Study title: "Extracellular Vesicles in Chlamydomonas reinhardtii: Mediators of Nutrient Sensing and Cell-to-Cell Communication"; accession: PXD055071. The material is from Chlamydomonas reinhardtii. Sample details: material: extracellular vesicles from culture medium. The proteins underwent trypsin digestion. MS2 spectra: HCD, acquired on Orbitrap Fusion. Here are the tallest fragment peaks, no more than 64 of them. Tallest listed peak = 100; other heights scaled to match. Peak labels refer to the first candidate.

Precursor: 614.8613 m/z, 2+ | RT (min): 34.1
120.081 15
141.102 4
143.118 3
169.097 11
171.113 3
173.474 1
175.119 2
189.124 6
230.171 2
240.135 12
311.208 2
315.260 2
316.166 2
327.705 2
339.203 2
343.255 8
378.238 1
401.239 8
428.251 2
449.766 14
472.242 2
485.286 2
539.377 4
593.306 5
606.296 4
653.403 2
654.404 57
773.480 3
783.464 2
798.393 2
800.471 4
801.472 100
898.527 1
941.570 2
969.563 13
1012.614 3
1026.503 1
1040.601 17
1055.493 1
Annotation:
- y(2), 189.12
- y(5), 428.25
- b(1), 343.26
- b(3), 539.38
- b(4), 654.40
- b(5), 801.47
- b(6), 898.53
- b(7), 969.56
- b(8), 1040.60
- y(2)-H2O, 171.11
- b(5)-H2O, 783.46
- a(1), 315.26
- a(5), 773.48
- a(7), 941.57
- internal-PA-CO, 141.10
- internal-PA, 169.10
- internal-PAA, 240.14
- internal-FPA, 316.17
- internal-PAAV, 339.20
- imm F, 120.08
- whole tag, 230.17
Interpretation: [TMT6plex]-LPVDFPAAVA
Reliability: near certain
Modifications: a TMT 6/10/11-plex tag on the N-terminus
Molecular formula: C56[13C]4H94N11[15N]O15
Precursor error: +1.2 ppm
Matched intensity: 82%
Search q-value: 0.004
Source protein: Uncharacterized protein (CHLRE_07g321400v5, A0A2K3DJ22)
Species: Chlamydomonas reinhardtii
Precursor neutral mass: 1227.708 Da
Termini: one end was not made by the enzyme